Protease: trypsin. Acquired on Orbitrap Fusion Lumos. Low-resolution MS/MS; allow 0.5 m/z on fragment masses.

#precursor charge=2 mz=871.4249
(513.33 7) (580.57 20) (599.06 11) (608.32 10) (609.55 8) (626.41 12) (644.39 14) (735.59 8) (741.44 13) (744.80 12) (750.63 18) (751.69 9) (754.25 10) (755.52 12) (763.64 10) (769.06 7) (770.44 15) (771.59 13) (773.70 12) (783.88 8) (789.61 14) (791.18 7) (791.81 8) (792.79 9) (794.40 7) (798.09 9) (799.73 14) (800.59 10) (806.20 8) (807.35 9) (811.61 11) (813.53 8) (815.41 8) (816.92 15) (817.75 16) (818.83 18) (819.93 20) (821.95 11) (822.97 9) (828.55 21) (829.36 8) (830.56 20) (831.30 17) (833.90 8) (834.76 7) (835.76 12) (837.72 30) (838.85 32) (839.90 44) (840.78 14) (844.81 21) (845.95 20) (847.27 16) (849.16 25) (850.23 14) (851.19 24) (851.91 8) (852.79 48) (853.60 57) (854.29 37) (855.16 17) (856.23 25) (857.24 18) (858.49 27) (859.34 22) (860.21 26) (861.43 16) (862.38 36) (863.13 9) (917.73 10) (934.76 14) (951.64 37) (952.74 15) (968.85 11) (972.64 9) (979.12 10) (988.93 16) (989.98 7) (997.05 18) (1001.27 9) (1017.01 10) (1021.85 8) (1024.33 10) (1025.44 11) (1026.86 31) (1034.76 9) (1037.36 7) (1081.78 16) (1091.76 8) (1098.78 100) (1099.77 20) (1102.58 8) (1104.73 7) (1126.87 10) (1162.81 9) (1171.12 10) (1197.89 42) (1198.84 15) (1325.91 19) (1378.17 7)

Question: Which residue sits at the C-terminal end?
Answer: Residue: lysine (K).

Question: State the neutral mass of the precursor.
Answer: Neutral mass: 1740.835 Da; formula: (m/z − 1.00728) × 2.

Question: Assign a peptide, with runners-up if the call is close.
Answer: {"LSTDGAVFNSGLNTM(ox)AK": "99%"}

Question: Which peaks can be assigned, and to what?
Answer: 580.57: y5, 750.63: y7 +GL, 837.72: y8 +S, 951.64: y9 +N, 1098.78: y10 +F, 1197.89: y11 +V, 1325.91: y13 +GA, 644.39: b7, 791.81: b8 +F, 1162.81: b12, 773.70: b8-H2O, 862.38: parent-H2O^2, 751.69: y7 iso1, 952.74: y9 iso1, 1099.77: y10 iso1, 1198.84: y11 iso1

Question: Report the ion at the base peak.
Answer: At m/z 1098.78 the ion is y10, which denotes the last 10 residues (FNSGLNTMAK), charge 1+.

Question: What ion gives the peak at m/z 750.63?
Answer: m/z 750.63 represents y7, namely the last 7 residues (GLNTMAK), charge 1+.

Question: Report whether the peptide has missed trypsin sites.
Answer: No missed sites.